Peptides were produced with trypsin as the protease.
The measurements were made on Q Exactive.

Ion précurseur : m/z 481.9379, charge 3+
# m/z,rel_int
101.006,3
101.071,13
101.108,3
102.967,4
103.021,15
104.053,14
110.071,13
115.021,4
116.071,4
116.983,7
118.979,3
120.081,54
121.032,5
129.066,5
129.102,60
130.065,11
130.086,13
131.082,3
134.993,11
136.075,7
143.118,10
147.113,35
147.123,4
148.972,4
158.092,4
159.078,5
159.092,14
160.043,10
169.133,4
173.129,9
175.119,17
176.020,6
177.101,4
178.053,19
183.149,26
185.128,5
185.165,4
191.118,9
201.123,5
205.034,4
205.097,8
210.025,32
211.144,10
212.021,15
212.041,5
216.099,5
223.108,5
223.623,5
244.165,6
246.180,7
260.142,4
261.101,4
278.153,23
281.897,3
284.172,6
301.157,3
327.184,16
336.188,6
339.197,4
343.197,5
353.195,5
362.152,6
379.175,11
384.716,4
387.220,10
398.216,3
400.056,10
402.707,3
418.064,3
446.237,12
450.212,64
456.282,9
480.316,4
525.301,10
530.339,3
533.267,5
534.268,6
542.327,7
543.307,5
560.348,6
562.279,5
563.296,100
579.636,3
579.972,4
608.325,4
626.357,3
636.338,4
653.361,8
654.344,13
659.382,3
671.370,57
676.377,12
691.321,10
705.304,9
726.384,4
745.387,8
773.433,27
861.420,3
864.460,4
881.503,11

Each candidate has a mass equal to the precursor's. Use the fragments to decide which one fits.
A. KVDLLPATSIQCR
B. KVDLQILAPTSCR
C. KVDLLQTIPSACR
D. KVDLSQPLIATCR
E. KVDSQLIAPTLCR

Choose D, KVDLSQPLIATCR. Series b and y, matched ions: 4 for A, 3 for B, 3 for C, 14 for D and 6 for E.

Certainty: 0.99
Labelled peaks: 101.07 = immonium Q, 101.11 = a(1)+, 158.09 = y(1)-NH3+, 175.12 = y(1)+, 211.14 = b(2)-NH3+, 261.10 = y(2)-NH3+, 327.18 = b(6)-H2O++, 336.19 = b(6)++, 343.20 = b(3)+, 362.15 = y(3)-NH3+, 379.18 = y(3)+, 384.72 = b(7)++, 387.22 = y(7)++, 450.21 = y(4)+, 456.28 = b(4)+, 525.30 = b(5)-H2O+, 543.31 = b(5)+, 563.30 = y(5)+, 653.36 = b(6)-H2O+, 654.34 = b(6)-NH3+, 671.37 = b(6)+, 676.38 = y(6)+, 773.43 = y(7)+, 881.50 = b(8)+